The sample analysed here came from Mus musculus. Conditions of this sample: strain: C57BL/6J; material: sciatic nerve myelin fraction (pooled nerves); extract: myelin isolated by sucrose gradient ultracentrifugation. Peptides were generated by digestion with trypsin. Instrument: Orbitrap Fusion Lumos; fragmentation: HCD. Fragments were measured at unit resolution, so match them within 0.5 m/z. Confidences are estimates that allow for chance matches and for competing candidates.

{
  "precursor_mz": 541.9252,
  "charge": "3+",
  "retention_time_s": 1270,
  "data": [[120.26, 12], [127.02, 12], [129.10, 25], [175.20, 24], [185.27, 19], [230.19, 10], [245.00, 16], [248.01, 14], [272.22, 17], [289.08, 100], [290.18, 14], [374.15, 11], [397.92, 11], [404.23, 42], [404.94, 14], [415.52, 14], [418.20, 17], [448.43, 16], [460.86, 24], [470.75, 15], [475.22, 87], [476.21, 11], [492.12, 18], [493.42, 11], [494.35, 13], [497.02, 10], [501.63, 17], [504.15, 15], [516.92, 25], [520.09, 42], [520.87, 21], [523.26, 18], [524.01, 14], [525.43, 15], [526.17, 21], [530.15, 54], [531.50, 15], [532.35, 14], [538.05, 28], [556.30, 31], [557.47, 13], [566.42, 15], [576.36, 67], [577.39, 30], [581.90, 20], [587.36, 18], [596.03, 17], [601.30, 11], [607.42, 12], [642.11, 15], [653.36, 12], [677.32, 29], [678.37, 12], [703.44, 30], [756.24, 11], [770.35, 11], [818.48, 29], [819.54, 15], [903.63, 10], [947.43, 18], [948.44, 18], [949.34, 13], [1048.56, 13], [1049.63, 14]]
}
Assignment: KLGQEFDETTADNR
Est. probability: 0.99
Chemical formula: C67H106N20O27; Theoretical neutral mass: 1622.7536 Da; Precursor mass error: +0.1 ppm; Bond coverage: 9 of 13; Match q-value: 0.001; Protein: Myelin P2 protein (Pmp2, P24526); Position in protein: 66-79; Protein's organism: Mus musculus; Termini: one end was not made by the enzyme; Order taken from the database: K1-E5
Labelled peaks:
175.20  y1
289.08  y2
404.23  y3
475.22  y4
476.21  y4 13C
556.30  b5
557.47  b5 13C
566.42  b10-H2O++
576.36  y5
577.39  y5 13C
677.32  y6
678.37  y6 13C
703.44  b6
818.48  b7
819.54  b7 13C
947.43  b8
1048.56  b9